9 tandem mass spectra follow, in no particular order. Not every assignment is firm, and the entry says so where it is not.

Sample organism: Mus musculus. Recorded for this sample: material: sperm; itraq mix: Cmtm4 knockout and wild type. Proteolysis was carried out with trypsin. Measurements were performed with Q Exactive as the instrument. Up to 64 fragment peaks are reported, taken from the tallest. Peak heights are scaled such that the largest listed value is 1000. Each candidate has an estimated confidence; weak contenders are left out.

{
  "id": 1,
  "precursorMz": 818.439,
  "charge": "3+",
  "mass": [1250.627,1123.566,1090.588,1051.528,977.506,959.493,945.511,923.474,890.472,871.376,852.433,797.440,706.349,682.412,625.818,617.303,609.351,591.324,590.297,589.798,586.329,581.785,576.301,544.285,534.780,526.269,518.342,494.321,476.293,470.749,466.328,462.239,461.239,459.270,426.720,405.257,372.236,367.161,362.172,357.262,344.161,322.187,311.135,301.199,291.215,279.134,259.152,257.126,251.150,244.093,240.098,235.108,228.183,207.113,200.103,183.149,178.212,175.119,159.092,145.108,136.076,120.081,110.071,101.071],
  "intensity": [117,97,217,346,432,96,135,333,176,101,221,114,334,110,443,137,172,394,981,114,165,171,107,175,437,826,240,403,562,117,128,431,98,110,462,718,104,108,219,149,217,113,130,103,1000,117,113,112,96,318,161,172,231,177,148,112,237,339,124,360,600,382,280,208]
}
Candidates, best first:
1) (+144.10)-LVHN(+0.98)NEAQQAIISALDDANK(+144.10)	0.85
Modified residues: an iTRAQ 4-plex tag on the N-terminus, deamidation on N4 and an iTRAQ 4-plex tag on K20
Bonds covered: 16 of 19
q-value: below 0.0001
Assigned peaks:
m/z 101.07: imm. Q
m/z 110.07: imm. H
m/z 145.11: intact tag
m/z 200.10: int AQ
m/z 244.09: int NE
m/z 257.13: int QQ
m/z 291.22: y1
m/z 357.26: b2
m/z 405.26: y2
m/z 426.72: b6(2+)
m/z 459.27: y3-NH3
m/z 462.24: b7(2+)
m/z 466.33: a3
m/z 476.29: y3
m/z 494.32: b3
m/z 526.27: b8(2+)
m/z 581.79: b9-NH3(2+)
m/z 590.30: b9(2+)
m/z 591.32: y4
m/z 609.35: b4
m/z 617.30: b10-NH3(2+)
m/z 625.82: b10(2+)
m/z 706.35: y5
m/z 852.43: b6
m/z 890.47: y7
m/z 923.47: b7
m/z 959.49: y8-H2O
m/z 977.51: y8
m/z 1051.53: b8
m/z 1090.59: y9
m/z 1250.63: b10

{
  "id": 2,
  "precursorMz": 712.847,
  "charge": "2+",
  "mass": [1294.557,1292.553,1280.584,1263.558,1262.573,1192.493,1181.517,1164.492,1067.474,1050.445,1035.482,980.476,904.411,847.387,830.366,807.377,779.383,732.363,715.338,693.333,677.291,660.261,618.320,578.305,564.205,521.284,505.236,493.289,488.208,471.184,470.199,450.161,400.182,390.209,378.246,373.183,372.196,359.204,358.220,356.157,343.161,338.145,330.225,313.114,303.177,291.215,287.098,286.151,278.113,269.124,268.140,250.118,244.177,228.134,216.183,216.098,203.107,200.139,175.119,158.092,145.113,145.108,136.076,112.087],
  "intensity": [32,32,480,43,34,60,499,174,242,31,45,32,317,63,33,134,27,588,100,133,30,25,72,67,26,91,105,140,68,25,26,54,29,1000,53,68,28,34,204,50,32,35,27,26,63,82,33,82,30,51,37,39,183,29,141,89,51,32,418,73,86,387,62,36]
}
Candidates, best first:
1) (+144.10)-VNYGN(+0.98)NIDSQR	0.99
Modified residues: an iTRAQ 4-plex tag on the N-terminus and deamidation on N5
Bonds covered: 10 of 10
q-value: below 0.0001
Assigned peaks:
m/z 112.09: imm. R-NH3
m/z 136.08: imm. Y
m/z 145.11: intact tag
m/z 158.09: y1-NH3
m/z 175.12: y1
m/z 200.14: int NI-CO
m/z 216.10: int SQ
m/z 216.18: a1
m/z 228.13: int NI
m/z 244.18: b1
m/z 250.12: int NY-CO
m/z 278.11: int NY
m/z 286.15: y2-NH3
m/z 287.10: int GN(+0.98)N
m/z 303.18: y2
m/z 330.23: a2
m/z 343.16: int N(+0.98)NI
m/z 358.22: b2
m/z 372.20: y3-H2O
m/z 373.18: y3-NH3
m/z 390.21: y3
m/z 400.18: int GN(+0.98)NI
m/z 450.16: int NYGN(+0.98)
m/z 488.21: y4-NH3
m/z 493.29: a3
m/z 505.24: y4
m/z 521.28: b3
m/z 578.31: b4
m/z 618.32: y5
m/z 693.33: b5
m/z 715.34: y6-NH3
m/z 732.36: y6
m/z 779.38: a6
m/z 807.38: b6
m/z 830.37: y7-NH3
m/z 847.39: y7
m/z 904.41: y8
m/z 1035.48: b8
m/z 1050.45: y9-NH3
m/z 1067.47: y9
m/z 1164.49: y10-NH3
m/z 1181.52: y10

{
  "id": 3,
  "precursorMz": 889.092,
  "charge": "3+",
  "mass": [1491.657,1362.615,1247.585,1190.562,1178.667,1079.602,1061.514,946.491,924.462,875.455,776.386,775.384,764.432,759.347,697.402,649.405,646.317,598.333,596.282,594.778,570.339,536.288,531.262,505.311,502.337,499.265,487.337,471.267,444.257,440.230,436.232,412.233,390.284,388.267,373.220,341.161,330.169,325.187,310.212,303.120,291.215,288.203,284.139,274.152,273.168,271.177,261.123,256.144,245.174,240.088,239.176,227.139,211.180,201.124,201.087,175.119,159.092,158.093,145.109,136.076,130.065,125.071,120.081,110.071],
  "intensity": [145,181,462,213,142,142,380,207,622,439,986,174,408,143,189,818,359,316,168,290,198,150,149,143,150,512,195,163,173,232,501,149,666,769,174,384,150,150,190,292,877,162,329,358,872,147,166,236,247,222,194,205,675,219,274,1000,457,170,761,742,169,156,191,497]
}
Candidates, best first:
1) (+144.10)-QYPWGVAEVEN(+0.98)GEHC(+57.02)DFTILR	0.90
Modified residues: an iTRAQ 4-plex tag on the N-terminus, deamidation on N11 and carbamidomethylation on C15
Bonds covered: 16 of 20
Assigned peaks:
m/z 110.07: imm. H
m/z 120.08: imm. F
m/z 136.08: imm. Y
m/z 145.11: intact tag
m/z 158.09: y1-NH3
m/z 159.09: imm. W
m/z 175.12: y1
m/z 201.09: int AE
m/z 245.17: a1
m/z 256.14: int PW-CO
m/z 261.12: int YP
m/z 271.18: y2-NH3
m/z 273.17: b1
m/z 284.14: int PW
m/z 288.20: y2
m/z 341.16: int PWG
m/z 436.23: b2
m/z 440.23: int PWGV
m/z 502.34: y4
m/z 531.26: y8(2+)
m/z 649.41: y5
m/z 764.43: y6
m/z 776.39: b5
m/z 875.46: b6
m/z 924.46: y7
m/z 946.49: b7
m/z 1061.51: y8
m/z 1190.56: y9
m/z 1247.59: y10
m/z 1362.62: y11
m/z 1491.66: y12

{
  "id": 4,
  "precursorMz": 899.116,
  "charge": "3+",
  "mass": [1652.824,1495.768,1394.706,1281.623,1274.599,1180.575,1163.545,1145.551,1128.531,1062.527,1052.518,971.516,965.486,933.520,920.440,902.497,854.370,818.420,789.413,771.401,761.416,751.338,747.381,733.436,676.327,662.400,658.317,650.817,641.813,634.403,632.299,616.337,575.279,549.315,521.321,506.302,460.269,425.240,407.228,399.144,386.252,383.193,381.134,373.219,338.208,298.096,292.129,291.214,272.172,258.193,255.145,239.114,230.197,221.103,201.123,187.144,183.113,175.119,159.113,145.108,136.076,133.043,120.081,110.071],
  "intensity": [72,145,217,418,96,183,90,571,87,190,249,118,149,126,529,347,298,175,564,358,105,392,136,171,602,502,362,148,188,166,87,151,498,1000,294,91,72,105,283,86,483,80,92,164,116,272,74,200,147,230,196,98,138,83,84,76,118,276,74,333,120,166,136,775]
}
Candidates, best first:
1) (+144.10)-IDSDTLIC(+57.02)HTITQSFAMGSISPR as its M+1 isotope	0.99
Modified residues: an iTRAQ 4-plex tag on the N-terminus and carbamidomethylation on C8
Bonds covered: 18 of 22
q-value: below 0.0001
Assigned peaks:
m/z 110.07: imm. H
m/z 120.08: imm. F
m/z 133.04: imm. C(cam)
m/z 145.11: intact tag
m/z 175.12: y1
m/z 183.11: int SI-H2O
m/z 201.12: int SI
m/z 221.10: int HT-H2O
m/z 230.20: a1
m/z 239.11: int HT
m/z 255.15: y2-NH3
m/z 258.19: b1
m/z 272.17: y2
m/z 298.10: int C(+57.02)H
m/z 373.22: b2
m/z 381.13: int C(+57.02)HT-H2O
m/z 399.14: int C(+57.02)HT
m/z 575.28: b4
m/z 616.34: y6
m/z 641.81: b10-H2O(2+)
m/z 650.82: b10(2+)
m/z 658.32: b5-H2O
m/z 676.33: b5
m/z 747.38: y7
m/z 761.42: a6
m/z 771.40: b6-H2O
m/z 789.41: b6
m/z 818.42: y8
m/z 902.50: b7
m/z 965.49: y9
m/z 1052.52: y10
m/z 1062.53: b8
m/z 1163.55: y11-NH3
m/z 1180.58: y11
m/z 1281.62: y12
m/z 1394.71: y13
m/z 1495.77: y14

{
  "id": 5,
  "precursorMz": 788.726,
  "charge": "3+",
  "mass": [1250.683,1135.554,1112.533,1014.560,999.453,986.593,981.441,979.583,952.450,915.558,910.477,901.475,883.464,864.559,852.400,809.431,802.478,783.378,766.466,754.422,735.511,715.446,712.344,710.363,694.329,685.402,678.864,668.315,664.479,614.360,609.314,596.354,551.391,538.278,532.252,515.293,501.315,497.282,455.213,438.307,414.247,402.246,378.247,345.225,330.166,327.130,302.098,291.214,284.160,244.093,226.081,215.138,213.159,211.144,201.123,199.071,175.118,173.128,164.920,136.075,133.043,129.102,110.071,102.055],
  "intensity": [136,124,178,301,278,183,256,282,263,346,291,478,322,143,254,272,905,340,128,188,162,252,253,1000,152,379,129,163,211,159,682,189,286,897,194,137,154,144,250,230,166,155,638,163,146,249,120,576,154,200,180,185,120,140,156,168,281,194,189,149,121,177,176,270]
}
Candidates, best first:
1) (+144.10)-SLS(+79.97)TVASELVNETVTAC(+57.02)SK(+144.10)	0.95
Modified residues: an iTRAQ 4-plex tag on the N-terminus, phosphorylation on S3, carbamidomethylation on C17 and an iTRAQ 4-plex tag on K19
Bonds covered: 12 of 18
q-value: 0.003
Assigned peaks:
m/z 102.06: imm. E
m/z 133.04: imm. C(cam)
m/z 173.13: int TV-CO
m/z 201.12: int TV
m/z 213.16: int LV
m/z 226.08: int NE-H2O
m/z 244.09: int NE
m/z 291.21: y1
m/z 330.17: int SEL
m/z 345.23: b2
m/z 378.25: y2
m/z 414.25: b3-H3PO4
m/z 515.29: b4-H3PO4
m/z 538.28: y3
m/z 609.31: y4
m/z 614.36: b5-H3PO4
m/z 685.40: b6-H3PO4
m/z 694.33: b5-H2O
m/z 710.36: y5
m/z 712.34: b5
m/z 783.38: b6
m/z 809.43: y6
m/z 852.40: b7-H2O
m/z 901.48: b8-H3PO4
m/z 910.48: y7
m/z 981.44: b8-H2O
m/z 999.45: b8
m/z 1014.56: b9-H3PO4
m/z 1112.53: b9
m/z 1135.55: y9-H2O

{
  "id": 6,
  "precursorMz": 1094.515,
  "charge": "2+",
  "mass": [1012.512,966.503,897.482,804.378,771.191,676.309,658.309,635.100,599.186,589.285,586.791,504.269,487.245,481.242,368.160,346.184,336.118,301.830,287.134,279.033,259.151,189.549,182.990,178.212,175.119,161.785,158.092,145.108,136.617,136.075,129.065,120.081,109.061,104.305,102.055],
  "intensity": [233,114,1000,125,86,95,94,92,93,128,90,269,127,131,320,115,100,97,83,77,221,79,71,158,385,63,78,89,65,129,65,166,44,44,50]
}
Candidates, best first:
1) (+144.10)-NSWGSQWGEN(+0.98)GYFLIER	0.80
Assigned peaks:
m/z 102.06: imm. E
m/z 120.08: imm. F
m/z 136.08: imm. Y
m/z 145.11: intact tag
m/z 158.09: y1-NH3
m/z 175.12: y1
m/z 259.15: b1
m/z 287.13: y2-NH3
m/z 336.12: int N(+0.98)GY
m/z 346.18: b2
m/z 368.16: int GYF
m/z 481.24: int GYFL
m/z 504.27: a3
m/z 589.29: b4
m/z 658.31: b5-H2O
m/z 676.31: b5
m/z 804.38: b6
m/z 897.48: y7
m/z 1012.51: y8

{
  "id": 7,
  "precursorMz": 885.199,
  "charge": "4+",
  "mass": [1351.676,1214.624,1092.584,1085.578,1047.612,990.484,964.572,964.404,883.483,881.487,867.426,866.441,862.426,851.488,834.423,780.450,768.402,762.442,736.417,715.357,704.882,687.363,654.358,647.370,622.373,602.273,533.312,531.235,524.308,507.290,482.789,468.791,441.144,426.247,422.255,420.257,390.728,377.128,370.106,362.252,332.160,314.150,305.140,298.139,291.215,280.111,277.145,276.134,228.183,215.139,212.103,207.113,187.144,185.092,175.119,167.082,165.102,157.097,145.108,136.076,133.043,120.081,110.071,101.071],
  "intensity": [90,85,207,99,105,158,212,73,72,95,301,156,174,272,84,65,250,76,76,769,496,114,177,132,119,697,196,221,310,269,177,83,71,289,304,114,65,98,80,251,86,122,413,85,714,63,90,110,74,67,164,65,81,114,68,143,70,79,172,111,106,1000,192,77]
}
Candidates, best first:
1) (+144.10)-DK(+144.10)FTAITIDDVC(+57.02)FSLNNNSPNINFSEK(+144.10) as its M+2 isotope	0.80
2) (+144.10)-DK(+144.10)FTAITIDDVC(+57.02)FSLN(+0.98)NNSPNINFSEK(+144.10) as its M+1 isotope	0.05
3) (+144.10)-DK(+144.10)FTAITIDDVC(+57.02)FSLNN(+0.98)NSPNINFSEK(+144.10) as its M+1 isotope	0.05
The 1 Da shift has two readings: isotope or deamidation.
Assigned peaks for the first candidate:
m/z 120.08: imm. F
m/z 133.04: imm. C(cam)
m/z 145.11: intact tag
m/z 157.10: int SP-CO
m/z 167.08: int SP-H2O
m/z 185.09: int SP
m/z 187.14: int IT-CO
m/z 212.10: int PN
m/z 215.14: int IT
m/z 291.22: y1
m/z 390.73: b4(2+)
m/z 420.26: y2
m/z 426.25: b5(2+)
m/z 482.79: b6(2+)
m/z 507.29: y3
m/z 524.31: b7-H2O(2+)
m/z 533.31: b7(2+)
m/z 647.37: b9(2+)
m/z 654.36: y4
m/z 704.88: b10(2+)
m/z 762.44: b4-H2O
m/z 768.40: y5
m/z 780.45: b4
m/z 851.49: b5
m/z 881.49: y6
m/z 964.57: b6
m/z 1047.61: b7-H2O
m/z 1092.58: y8

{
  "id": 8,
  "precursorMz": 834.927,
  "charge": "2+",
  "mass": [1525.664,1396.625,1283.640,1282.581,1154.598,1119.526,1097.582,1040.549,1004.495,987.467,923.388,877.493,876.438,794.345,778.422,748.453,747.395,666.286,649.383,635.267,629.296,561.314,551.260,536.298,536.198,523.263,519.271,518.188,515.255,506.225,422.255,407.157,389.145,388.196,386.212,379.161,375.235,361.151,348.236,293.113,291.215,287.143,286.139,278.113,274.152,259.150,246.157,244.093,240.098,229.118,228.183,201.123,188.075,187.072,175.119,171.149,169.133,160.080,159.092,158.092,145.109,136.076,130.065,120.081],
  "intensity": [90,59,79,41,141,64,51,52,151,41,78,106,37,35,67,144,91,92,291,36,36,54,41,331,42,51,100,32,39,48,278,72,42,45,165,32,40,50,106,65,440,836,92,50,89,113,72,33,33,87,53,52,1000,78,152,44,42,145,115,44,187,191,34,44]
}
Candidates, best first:
1) (+144.10)-NPYAWNPFADGK(+144.10) as its M+1 isotope	0.45
Assigned peaks:
m/z 120.08: imm. F
m/z 136.08: imm. Y
m/z 145.11: intact tag
m/z 159.09: imm. W
m/z 259.15: b1
m/z 291.22: y1
m/z 348.24: y2
m/z 519.27: b3
m/z 778.42: y6
m/z 987.47: b7

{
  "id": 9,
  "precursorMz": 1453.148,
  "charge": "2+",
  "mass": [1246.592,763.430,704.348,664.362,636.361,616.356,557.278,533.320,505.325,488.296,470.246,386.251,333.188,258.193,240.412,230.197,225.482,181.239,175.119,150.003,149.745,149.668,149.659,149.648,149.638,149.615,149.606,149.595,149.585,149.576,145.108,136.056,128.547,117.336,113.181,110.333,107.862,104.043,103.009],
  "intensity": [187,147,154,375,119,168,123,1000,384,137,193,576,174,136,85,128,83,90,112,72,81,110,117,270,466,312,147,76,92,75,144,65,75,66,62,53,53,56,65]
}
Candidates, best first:
1) (+144.10)-LQFMVQGC(+57.02)ENM(+15.99)C(+57.02)PSMNLFSHGTR as its M+1 isotope	0.95
Modified residues: an iTRAQ 4-plex tag on the N-terminus, carbamidomethylation on C8, oxidation on M11 and carbamidomethylation on C12
Bonds covered: 11 of 22
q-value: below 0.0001
Assigned peaks:
m/z 145.11: intact tag
m/z 175.12: y1
m/z 230.20: a1
m/z 258.19: b1
m/z 333.19: y3
m/z 386.25: b2
m/z 470.25: y4
m/z 505.33: a3
m/z 533.32: b3
m/z 557.28: y5
m/z 636.36: a4
m/z 664.36: b4
m/z 704.35: y6
m/z 763.43: b5
m/z 1246.59: y11